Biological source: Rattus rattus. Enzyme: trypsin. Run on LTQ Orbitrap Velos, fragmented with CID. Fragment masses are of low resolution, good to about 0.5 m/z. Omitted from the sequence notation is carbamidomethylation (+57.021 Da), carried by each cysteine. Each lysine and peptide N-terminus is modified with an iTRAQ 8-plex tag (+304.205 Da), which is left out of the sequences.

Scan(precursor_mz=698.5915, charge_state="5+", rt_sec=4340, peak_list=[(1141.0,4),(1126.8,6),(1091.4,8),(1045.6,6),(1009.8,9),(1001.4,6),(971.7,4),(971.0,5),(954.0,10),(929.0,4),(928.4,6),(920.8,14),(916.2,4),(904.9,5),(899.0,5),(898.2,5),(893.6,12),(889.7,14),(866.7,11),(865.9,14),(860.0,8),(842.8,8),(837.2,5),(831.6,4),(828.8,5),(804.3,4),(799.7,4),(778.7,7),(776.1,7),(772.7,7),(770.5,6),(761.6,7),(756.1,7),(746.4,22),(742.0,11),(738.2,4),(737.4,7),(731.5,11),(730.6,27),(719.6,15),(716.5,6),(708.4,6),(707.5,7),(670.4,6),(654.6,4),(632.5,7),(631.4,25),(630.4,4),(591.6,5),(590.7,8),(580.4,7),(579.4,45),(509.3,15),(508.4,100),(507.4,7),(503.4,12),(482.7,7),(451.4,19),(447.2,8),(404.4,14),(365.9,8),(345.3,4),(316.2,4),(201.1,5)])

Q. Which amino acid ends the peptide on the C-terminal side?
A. The residue is lysine (K).

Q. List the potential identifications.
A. VVQVYADTQEINLKADSEVAQAGK (confidence 0.99)

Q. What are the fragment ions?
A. {"451.4": "y(1)", "508.4": "y(2)", "579.4": "y(3)", "707.5": "y(4)", "1091.4": "y(15)²⁺", "842.8": "y(18)³⁺", "920.8": "y(20)³⁺", "404.4": "b(1)", "503.4": "b(2)", "631.4": "b(3)", "730.6": "b(4)", "365.9": "b(4)²⁺", "893.6": "b(5)", "719.6": "b(10)²⁺", "889.7": "b(13)²⁺", "509.3": "y(2) isotope", "580.4": "y(3) isotope", "632.5": "b(3) isotope", "731.5": "b(4) isotope"}

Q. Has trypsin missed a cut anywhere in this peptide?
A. Missed sites: 1, after K14.